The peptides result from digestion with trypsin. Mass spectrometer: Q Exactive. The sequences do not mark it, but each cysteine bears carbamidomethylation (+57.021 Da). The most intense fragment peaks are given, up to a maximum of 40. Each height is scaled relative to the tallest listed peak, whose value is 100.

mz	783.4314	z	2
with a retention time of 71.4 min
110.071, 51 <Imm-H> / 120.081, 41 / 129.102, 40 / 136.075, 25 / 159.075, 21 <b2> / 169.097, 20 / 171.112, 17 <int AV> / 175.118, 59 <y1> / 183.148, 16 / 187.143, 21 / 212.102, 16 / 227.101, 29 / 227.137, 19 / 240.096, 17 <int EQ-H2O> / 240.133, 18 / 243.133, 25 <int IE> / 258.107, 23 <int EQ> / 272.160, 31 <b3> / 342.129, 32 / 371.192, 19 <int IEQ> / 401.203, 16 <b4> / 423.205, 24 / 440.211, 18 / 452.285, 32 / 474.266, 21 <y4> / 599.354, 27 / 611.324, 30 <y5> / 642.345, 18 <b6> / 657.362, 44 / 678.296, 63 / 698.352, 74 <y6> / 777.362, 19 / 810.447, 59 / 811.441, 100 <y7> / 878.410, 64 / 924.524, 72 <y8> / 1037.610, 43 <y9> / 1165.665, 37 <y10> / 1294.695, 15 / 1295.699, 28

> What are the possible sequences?
SAIEQLLLSHAVER
How sure: high